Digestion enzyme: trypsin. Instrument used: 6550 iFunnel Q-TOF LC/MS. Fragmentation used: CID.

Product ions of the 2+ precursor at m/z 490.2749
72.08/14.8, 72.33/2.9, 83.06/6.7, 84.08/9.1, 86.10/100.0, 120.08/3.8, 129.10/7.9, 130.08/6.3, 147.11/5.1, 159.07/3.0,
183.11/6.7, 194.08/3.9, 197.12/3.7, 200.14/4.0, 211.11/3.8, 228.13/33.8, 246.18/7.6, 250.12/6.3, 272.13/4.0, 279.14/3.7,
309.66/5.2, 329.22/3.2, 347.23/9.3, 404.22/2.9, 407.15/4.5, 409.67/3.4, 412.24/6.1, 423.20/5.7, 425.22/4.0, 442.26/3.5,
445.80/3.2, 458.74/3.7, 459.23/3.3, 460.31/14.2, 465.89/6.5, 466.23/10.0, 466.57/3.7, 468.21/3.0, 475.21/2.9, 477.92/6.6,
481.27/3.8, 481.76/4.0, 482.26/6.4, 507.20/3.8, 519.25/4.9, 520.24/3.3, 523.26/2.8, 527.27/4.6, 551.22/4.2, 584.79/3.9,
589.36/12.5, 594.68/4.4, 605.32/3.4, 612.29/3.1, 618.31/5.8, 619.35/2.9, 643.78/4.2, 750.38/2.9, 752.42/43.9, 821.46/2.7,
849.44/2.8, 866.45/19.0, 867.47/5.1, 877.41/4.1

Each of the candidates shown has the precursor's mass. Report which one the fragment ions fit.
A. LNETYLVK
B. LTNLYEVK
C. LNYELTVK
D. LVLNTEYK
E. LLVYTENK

The peptide is LNYELTVK (C).

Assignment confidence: very strong, 99%
Annotation:
* 72.08 = V immonium
* 84.08 = K-17 immonium
* 86.10 = L/I immonium
* 147.11 = y1
* 200.14 = a2
* 211.11 = b2-17
* 228.13 = b2
* 246.18 = y2
* 329.22 = y3-18
* 347.23 = y3
* 407.15 = int. NYE
* 425.22 = y7-17^2+
* 460.31 = y4
* 481.27 = precursor-18^2+
* 481.76 = precursor-17^2+
* 520.24 = b4
* 589.36 = y5
* 752.42 = y6
* 849.44 = y7-17
* 866.45 = y7